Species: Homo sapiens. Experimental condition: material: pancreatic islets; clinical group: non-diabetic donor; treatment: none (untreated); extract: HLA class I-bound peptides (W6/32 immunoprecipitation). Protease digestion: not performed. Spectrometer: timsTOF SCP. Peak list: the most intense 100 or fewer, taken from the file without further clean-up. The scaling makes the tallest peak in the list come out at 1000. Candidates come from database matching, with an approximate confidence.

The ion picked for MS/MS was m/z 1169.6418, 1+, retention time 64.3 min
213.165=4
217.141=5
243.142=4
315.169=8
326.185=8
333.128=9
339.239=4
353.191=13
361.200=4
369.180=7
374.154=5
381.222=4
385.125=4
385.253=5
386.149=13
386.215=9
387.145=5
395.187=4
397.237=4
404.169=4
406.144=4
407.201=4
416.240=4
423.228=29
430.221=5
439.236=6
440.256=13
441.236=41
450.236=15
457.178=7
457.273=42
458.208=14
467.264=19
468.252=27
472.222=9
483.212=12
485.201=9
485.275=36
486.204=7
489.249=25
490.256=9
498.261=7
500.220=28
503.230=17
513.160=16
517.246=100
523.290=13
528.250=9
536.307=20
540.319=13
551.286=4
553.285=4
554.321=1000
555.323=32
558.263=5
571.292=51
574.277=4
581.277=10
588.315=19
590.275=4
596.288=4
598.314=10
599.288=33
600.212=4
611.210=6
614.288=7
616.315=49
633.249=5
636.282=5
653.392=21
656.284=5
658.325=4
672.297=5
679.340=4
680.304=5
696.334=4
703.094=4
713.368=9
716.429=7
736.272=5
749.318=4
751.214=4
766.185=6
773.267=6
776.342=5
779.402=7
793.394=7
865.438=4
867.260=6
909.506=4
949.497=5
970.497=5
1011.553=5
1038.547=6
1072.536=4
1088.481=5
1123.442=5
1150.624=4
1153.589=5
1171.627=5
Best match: AMSNLVPPVEL
Probability: 90%
PTMs: none; Matched intensity: 66%; Cleavages seen: 3 of 10; Protein's organism: Homo sapiens; Neutral mass: 1168.635 Da
Identified fragments: 554.321 y5; 653.392 y6; 517.246 b5; 616.315 b6; 713.368 b7; 536.307 y5-H2O; 500.220 b5-NH3; 599.288 b6-NH3; 793.394 b8-NH3; 489.249 a5; 588.315 a6; 213.165 int LV; 315.169 int SNL; 333.128 int MSN; 423.228 int PPVE; 490.256 a5 13C; 555.323 y5 13C